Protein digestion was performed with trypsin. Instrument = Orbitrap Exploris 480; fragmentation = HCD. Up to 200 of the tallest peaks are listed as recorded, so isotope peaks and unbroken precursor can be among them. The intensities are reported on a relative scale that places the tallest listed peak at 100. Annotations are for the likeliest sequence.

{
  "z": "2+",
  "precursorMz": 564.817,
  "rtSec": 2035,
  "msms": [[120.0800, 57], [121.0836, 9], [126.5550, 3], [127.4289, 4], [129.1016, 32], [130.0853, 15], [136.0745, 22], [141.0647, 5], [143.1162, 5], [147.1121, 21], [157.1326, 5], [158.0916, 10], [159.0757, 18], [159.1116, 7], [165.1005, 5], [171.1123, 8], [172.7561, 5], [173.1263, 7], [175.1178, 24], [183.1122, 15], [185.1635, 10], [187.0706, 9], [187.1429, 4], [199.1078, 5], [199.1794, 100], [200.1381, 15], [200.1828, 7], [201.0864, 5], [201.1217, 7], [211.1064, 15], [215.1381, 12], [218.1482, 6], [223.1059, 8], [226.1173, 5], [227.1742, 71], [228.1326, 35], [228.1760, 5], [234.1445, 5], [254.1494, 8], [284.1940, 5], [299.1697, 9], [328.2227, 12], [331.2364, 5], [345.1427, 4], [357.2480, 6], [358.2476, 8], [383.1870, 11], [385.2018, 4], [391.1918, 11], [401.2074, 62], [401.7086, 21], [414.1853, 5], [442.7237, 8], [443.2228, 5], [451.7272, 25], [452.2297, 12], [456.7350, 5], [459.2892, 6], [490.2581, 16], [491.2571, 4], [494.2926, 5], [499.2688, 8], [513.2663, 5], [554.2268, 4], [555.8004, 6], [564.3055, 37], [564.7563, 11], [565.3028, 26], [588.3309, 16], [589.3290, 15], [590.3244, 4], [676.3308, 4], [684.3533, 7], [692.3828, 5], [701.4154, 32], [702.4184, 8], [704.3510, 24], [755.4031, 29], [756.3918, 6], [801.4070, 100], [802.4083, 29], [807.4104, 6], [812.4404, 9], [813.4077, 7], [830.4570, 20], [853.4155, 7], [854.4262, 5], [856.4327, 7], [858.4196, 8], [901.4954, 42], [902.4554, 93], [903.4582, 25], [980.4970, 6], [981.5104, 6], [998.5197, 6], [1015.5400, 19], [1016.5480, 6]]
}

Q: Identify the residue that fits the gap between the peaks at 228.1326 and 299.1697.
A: Between the peaks lies a gap of 71.0371, matching alanine (A), for which the residue mass is 71.0371.

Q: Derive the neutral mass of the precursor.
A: It is 1127.619 Da, since (m/z − 1.00728) × 2 gives that value.

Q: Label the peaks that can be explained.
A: y1+ at 147.1121; y2+ at 218.1482; y3+ at 331.2364; y4+ at 459.2892; y5+ at 588.3309; y6+ at 701.4154; y7+ at 830.4570; y8+ at 901.4954; y9+ at 1015.5400; b2+ at 228.1326; b3+ at 299.1697; y1-H2O+ at 129.1016; y1-NH3+ at 130.0853; y2-NH3+ at 201.1217; y7-H2O+ at 812.4404; y9-NH3+ at 998.5197; y9-H2O++ at 499.2688; b2-NH3+ at 211.1064; a2+ at 200.1381; y6+ isotope at 702.4184; y9+ isotope at 1016.5480

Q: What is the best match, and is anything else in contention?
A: {"LNAEIEQLAK": 0.99}

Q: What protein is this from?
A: XPG (Xeroderma Pigmentosum group G) DNA repair gene homolog (xpg-1, O44737), residues 240 to 249.